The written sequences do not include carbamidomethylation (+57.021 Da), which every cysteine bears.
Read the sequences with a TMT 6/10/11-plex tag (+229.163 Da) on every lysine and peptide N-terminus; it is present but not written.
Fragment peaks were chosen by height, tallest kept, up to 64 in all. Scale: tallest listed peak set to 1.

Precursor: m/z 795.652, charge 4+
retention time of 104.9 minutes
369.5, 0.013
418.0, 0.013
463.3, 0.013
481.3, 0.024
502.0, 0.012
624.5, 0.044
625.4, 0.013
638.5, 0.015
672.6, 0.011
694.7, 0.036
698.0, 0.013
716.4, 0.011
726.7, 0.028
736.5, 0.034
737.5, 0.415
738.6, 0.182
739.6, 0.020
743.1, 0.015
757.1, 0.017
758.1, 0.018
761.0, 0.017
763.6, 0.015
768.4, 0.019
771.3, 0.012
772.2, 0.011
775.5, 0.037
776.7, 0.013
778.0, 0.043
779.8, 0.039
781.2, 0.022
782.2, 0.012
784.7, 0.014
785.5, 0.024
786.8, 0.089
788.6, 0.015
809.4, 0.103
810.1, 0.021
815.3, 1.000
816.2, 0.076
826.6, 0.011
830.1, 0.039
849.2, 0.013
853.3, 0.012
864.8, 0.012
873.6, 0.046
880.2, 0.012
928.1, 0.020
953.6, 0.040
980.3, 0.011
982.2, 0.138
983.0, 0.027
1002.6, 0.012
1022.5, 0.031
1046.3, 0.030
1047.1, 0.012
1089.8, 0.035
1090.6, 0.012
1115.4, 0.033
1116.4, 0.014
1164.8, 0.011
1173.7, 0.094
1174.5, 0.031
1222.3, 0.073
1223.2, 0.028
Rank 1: LPLALPPASQGCSSGGGGGGSSAGGSGNSRPPR
Estimated confidence: fairly high
PTMs: only the fixed ones
Formula: C127[13C]4H216N43[15N]O46S
Monoisotopic mass: 3178.5741 Da
Share of listed intensity explained: 69%
Bond coverage: 9 of 32
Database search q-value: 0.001
Source protein: Hsp70-binding protein 1 (HSPBP1, Q9NZL4)
Protein positions: 11-43
Residues whose order the peaks leave open: L1-A4, P7-S9, G15-R33
Annotation:
786.8: y19++
830.1: y20++
873.6: y21++
953.6: y22++
982.2: y23++
1046.3: y24++
1173.7: y27++
1222.3: y28++
815.3: y28+++
624.5: b4
737.5: b5
809.4: y28-H2O+++
625.4: b4 isotope
738.6: b5 isotope

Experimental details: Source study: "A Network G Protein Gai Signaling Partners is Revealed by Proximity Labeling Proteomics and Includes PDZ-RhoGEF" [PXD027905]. The origin of the sample is Homo sapiens. The protease here was trypsin. The measurements used Orbitrap Fusion as the mass spectrometer and CID for fragmentation. The fragment scans are low resolution (about ±0.5 m/z).